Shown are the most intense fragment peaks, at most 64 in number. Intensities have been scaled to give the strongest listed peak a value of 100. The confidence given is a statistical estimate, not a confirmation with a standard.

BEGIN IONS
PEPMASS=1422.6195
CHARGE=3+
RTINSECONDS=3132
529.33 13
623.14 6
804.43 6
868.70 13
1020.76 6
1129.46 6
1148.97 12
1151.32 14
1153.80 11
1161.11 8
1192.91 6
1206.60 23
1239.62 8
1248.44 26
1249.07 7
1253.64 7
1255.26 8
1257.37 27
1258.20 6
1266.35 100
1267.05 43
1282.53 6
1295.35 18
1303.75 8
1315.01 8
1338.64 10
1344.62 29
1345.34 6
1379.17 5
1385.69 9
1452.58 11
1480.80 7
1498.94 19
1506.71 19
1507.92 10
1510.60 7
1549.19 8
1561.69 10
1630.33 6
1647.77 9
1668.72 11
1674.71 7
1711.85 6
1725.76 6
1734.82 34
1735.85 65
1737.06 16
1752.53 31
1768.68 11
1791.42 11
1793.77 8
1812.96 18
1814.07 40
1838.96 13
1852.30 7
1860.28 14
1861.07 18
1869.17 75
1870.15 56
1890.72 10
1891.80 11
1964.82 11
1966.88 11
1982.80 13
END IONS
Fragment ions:
- 1266.35: b(22)^2
- 1869.17: b(32)^2
- 1735.85: y(14)
- 1752.53: b(30)-H2O^2
- 1344.62: y(34)^3
- 1860.28: b(32)-H2O^2
- 1151.32: b(20)^2 or y(9)-H2O
- 1982.80: b(34)^2
- 529.33: y(4)
- 868.70: y(14)^2
- 1452.58: y(11)
- 1964.82: y(16)
- 1338.64: y(10)-NH3 or y(34)-H2O^3
- 1385.69: y(22)^2
- 1647.77: y(27)-H2O^2
- 1549.19: b(27)^2
- 1255.26: y(31)^3
- 1315.01: b(23)^2
- 1253.64: b(12)
- 623.14: b(6)-H2O
- 1379.17: b(24)^2
Putative IDs:
* FSPATHPSEGLEENYC[+57.0215]RNPDNDPQ[+0.9840]GPWC[+57.0215]YTTDPEKR 0.50
* FSPATHPSEGLEENYC[+57.0215]RNPDNDPQGPWC[+57.0215]YTTDPEKR picked at isotope +1 0.20
* FSPATHPSEGLEENYC[+57.0215]RNPDN[+0.9840]DPQGPWC[+57.0215]YTTDPEKR 0.15
From protein: Plasminogen (PLG, P00747); Location: 137-172; Species: Homo sapiens

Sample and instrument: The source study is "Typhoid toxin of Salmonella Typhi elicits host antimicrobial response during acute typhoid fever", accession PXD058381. The sample material stems from Homo sapiens. Plasma proteomics of human participants challenged with wild-type toxigenic or toxin-negative Salmonella Typhi, compared with uninfected baseline samples. The study asks which host proteins are released in response to typhoid toxin during bacteraemia. Sample conditions: material: blood plasma, immunodepleted of 14 abundant proteins. The sample was digested using trypsin. Spectra were recorded on LTQ Orbitrap Elite using CID fragmentation. Fragments were measured at unit resolution, so match them within 0.5 m/z.